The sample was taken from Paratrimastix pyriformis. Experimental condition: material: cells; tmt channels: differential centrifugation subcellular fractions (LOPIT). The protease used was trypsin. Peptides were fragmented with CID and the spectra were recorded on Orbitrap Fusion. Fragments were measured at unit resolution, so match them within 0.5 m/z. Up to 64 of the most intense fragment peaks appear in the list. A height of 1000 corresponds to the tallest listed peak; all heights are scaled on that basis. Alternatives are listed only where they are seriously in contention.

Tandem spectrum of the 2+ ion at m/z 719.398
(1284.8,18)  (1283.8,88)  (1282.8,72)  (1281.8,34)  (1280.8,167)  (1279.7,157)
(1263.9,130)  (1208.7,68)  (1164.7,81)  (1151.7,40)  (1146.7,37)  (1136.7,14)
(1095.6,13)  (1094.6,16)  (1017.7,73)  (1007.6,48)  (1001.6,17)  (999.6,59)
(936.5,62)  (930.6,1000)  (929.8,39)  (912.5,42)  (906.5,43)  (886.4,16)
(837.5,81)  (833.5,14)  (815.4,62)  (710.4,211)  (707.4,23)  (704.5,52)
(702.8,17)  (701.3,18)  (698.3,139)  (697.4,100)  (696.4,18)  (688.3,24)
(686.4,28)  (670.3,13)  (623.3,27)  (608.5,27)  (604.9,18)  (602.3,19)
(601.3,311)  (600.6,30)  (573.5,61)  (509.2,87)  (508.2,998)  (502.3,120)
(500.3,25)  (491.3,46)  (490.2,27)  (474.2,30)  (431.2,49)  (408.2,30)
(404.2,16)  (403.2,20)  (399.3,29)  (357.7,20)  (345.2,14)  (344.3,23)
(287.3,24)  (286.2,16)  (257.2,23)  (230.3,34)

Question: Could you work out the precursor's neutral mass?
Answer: The m/z less the proton mass (1.00728), all multiplied by 2, is 1436.781 Da.

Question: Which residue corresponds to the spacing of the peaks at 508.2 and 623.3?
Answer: The gap comes to 115.1. The residue that fits is aspartate (D), residue mass 115.0.

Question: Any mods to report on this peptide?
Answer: Yes, the peptide is modified: a TMT 6/10/11-plex tag on the N-terminus.

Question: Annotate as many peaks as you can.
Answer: 257.2 [y2-17]; 287.3 [b1]; 344.3 [b2]; 431.2 [b3]; 474.2 [a4]; 490.2 [y4-18]; 491.3 [y4-17]; 502.3 [b4]; 508.2 [y4]; 509.2 [y4 13C]; 601.3 [b5]; 602.3 [b5 13C]; 623.3 [y5]; 686.4 [a6]; 696.4 [b6-18]; 697.4 [b6-17]; 710.4 [p-18^2]; 815.4 [b7]; 837.5 [y7]; 912.5 [b8-18]; 930.6 [b8]; 936.5 [y8]; 999.6 [b9-18]; 1007.6 [y9]; 1017.7 [b9]; 1146.7 [b10-18]; 1151.7 [y11]; 1164.7 [b10]

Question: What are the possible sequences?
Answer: {"[TMT6plex]-GGSAVLTDSFVR": "99%"}

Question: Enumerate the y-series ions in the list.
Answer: y4, y5, y7, y8, y9 and y11.